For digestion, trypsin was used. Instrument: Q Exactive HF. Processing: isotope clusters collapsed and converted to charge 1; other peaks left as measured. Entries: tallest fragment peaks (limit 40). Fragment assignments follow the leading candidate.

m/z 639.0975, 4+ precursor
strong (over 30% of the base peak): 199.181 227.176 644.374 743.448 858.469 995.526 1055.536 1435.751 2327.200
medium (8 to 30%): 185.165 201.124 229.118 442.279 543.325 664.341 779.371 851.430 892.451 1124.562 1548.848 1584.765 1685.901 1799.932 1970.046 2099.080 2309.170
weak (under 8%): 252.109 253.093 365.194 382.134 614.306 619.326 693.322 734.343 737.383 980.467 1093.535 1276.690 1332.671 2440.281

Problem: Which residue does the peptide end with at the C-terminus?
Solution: It is arginine (R).

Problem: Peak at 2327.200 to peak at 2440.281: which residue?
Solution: That is a gap of 113.081, so it matches leucine or isoleucine (L/I) (residue mass 113.084).

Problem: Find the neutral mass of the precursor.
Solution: It comes to 2552.361 Da, via (m/z − 1.00728) × 4.

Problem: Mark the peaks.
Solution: a2 = 199.181; int VT = 201.124; b2 = 227.176; int VE = 229.118; int NH = 252.109; int HD = 253.093; int LNH = 365.194; int EHD = 382.134; y4 = 442.279; y5 = 543.325; y11²⁺ = 619.326; y6 = 644.374; int PTIEHD = 693.322; y7 = 743.448; y8 = 858.469; y9 = 995.526; y10 = 1124.562; y13 = 1435.751; y14 = 1548.848; y15 = 1685.901; y16 = 1799.932; y18 = 1970.046; y19 = 2099.080; y21-H2O = 2309.170; y21 = 2327.200; y22 = 2440.281

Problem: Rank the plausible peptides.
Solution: LLVEEGLNHLPTIEHDVTTPIGR - 99%

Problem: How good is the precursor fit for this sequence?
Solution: The expected m/z is 639.0972, making the error +0.4 ppm.